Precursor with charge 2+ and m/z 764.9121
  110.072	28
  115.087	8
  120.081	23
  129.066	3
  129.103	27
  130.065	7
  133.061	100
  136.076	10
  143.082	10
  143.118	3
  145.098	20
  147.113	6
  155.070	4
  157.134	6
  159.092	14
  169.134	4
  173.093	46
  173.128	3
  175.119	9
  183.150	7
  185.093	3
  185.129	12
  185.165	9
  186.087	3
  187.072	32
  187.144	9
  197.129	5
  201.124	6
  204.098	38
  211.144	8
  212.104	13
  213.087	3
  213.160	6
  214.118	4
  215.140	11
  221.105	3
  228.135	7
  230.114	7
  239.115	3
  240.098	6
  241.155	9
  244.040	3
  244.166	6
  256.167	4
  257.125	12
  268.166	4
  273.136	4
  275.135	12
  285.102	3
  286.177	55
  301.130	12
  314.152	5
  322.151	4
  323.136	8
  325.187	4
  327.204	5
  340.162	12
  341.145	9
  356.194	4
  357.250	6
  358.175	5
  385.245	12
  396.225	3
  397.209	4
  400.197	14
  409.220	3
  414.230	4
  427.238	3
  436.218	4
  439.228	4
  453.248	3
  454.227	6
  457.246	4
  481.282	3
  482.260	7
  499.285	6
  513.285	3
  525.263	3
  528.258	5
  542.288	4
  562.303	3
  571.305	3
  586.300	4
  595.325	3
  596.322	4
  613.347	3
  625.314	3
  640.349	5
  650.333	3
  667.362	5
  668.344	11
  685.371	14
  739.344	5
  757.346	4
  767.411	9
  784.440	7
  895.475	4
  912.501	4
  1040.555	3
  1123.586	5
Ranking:
* TALVNWVQQTLAAN (confident)
PTMs: none; Elemental formula: C68H109N19O21; Mass error: +3.3 ppm; Explained intensity: 67%; Bond coverage: 11 of 13; Protein: Chymotrypsinogen A (P00766); Location: 232-245; Protein's organism: Bos taurus; Neutral mass: 1527.810 Da; Stretches of unproven order: T1-A2, T10-L11
What each peak is:
115.087,AA-CO internal
133.061,y1
143.082,AA internal
145.098,a2
157.134,AL-CO internal
159.092,imm W
173.093,b2
185.129,AL internal
185.165,LV-CO internal
186.087,y2-H2O
187.072,y2-NH3
187.144,TL-CO internal
197.129,TL-H2O internal
204.098,y2
212.104,QT-H2O internal
213.160,LV internal
214.118,VN internal
215.140,TL internal
228.135,VQ internal
230.114,QT internal
256.167,LAA internal
257.125,y3-H2O
268.166,b3-H2O
273.136,NW-CO internal
275.135,y3
286.177,b3
301.130,NW internal
327.204,LVN internal
340.162,QQT-H2O internal
356.194,VQQ internal
357.250,a4
358.175,QQT internal
385.245,b4
400.197,VNW internal
481.282,b5-H2O
482.260,b5-NH3
499.285,b5
513.285,LVNW internal
528.258,NWVQ internal
667.362,b6-H2O
668.344,b6-NH3
685.371,b6
767.411,b7-NH3
784.440,b7
895.475,b8-NH3
912.501,b8
1040.555,b9
1123.586,b10-H2O

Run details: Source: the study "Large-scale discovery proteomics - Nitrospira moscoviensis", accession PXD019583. The sample was taken from Nitrospira moscoviensis. Conditions of this sample: strain: M-1; genome: NZ_CP011801.1; material: cells; medium: NOB mineral salts medium with nitrite; setting: membrane bioreactor, steady state; extract: membrane protein fraction (DDM solubilised). Cleaved with trypsin. Spectrometer: Q Exactive.